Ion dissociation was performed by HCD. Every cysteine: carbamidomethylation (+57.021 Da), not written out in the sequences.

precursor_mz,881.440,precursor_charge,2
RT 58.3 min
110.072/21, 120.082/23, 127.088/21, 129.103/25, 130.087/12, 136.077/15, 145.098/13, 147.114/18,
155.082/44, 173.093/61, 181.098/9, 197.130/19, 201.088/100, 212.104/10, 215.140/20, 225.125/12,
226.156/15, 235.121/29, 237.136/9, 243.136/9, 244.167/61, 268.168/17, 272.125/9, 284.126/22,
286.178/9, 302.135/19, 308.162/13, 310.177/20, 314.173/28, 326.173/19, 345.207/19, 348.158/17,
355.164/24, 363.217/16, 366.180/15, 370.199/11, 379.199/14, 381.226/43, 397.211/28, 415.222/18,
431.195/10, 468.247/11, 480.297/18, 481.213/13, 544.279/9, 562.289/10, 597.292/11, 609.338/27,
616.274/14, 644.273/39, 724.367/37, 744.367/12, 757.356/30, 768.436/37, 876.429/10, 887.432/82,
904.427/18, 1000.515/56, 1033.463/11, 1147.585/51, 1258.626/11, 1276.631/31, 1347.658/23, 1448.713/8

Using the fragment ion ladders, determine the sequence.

A precursor at m/z 881.440 with charge 2+ means a neutral mass of 1760.865 Da.

The y series is read from the C-terminus and starts from water plus a proton (19.018):
y1 147.114: +128.096 = K
y2 244.167: +97.053 = P
y3 381.226: +137.059 = H
y4 480.297: +99.071 = V
y5 609.338: +129.041 = E
y6 724.367: +115.029 = D
y7 887.432: +163.065 = Y
y8 1000.515: +113.083 = L/I
y9 1147.585: +147.070 = F
y10 1276.631: +129.046 = E
y11 1347.658: +71.027 = A
y12 1448.713: +101.055 = T
Going from the last y ion to the whole peptide (MH+): 313.16 = an unresolved gap

Here is the b series, read from the N-terminus and starting from a proton (1.007):
b2 201.088: +200.081 = a gap that could be A + E
b3 314.173: +113.085 = L/I
b4 415.222: +101.049 = T

Reading, N- to C-terminus: [200.081 Da]LTAEFLYDEVHPK (unresolved stretches are given as masses). Leu and Ile weigh the same, so both are written L.

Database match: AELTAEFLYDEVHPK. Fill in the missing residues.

Gap 200.081 -> AE (200.080)
The peptide's calculated mass is 1760.862 Da.

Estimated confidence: almost certain, 99%
Marked peaks:
| m/z | ion |
|---|---|
| 110.072 | immonium H |
| 120.082 | immonium F |
| 129.103 | y1-H2O |
| 130.087 | y1-NH3 |
| 136.077 | immonium Y |
| 147.114 | y1 |
| 173.093 | a2 |
| 197.130 | internal LT-H2O |
| 201.088 | b2 |
| 215.140 | internal LT |
| 225.125 | internal EL-H2O |
| 226.156 | y2-H2O |
| 235.121 | internal HP |
| 237.136 | internal VH |
| 243.136 | internal EL |
| 244.167 | y2 |
| 284.126 | internal TAE-H2O |
| 286.178 | a3 |
| 302.135 | internal TAE |
| 314.173 | b3 |
| 348.158 | internal AEF |
| 363.217 | y3-H2O |
| 366.180 | internal EVH |
| 381.226 | y3 |
| 397.211 | b4-H2O |
| 415.222 | b4 |
| 468.247 | b5-H2O |
| 480.297 | y4 |
| 597.292 | b6-H2O |
| 609.338 | y5 |
| 724.367 | y6 |
| 744.367 | b7-H2O |
| 887.432 | y7 |
| 1000.515 | y8 |
| 1147.585 | y9 |
| 1258.626 | y10-H2O |
| 1276.631 | y10 |
| 1347.658 | y11 |
| 1448.713 | y12 |